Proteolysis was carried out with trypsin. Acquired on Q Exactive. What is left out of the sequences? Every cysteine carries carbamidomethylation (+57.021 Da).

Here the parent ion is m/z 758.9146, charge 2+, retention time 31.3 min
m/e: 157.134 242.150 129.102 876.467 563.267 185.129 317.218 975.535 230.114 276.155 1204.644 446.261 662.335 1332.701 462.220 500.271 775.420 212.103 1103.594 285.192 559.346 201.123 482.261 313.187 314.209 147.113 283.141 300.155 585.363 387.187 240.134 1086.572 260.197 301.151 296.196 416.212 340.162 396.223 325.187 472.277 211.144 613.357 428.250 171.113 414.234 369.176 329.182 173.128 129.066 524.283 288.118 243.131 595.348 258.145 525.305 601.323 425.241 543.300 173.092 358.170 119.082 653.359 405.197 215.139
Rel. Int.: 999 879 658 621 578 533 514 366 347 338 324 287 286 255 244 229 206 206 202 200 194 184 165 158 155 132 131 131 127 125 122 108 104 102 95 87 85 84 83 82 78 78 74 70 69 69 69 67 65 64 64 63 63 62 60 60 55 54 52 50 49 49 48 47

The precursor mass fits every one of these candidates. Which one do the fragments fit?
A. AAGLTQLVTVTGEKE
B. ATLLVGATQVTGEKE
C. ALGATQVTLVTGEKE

C: ALGATQVTLVTGEKE.

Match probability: 0.99
Ion assignments: 129.066 is GA internal, 157.134 is a2, 171.113 is LG internal, 173.092 is AT internal, 173.128 is VT-CO internal, 185.129 is b2, 201.123 is VT internal, 212.103 is TQ-H2O internal, 215.139 is TL internal, 230.114 is TQ internal, 242.150 is b3, 258.145 is y2-H2O, 276.155 is y2, 283.141 is ATQ-H2O internal, 285.192 is a4, 288.118 is TGE internal, 296.196 is VTL-H2O internal, 301.151 is ATQ internal, 313.187 is b4, 314.209 is VTL internal, 329.182 is TQV internal, 358.170 is GATQ internal, 387.187 is y3-H2O, 396.223 is b5-H2O, 405.197 is y3, 414.234 is b5, 416.212 is TGEK internal, 462.220 is y4, 524.283 is b6-H2O, 543.300 is y10-H2O 2+, 563.267 is y5, 662.335 is y6, 775.420 is y7, 876.467 is y8, 975.535 is y9, 1086.572 is y10-NH3, 1103.594 is y10, 1204.644 is y11, 1332.701 is y13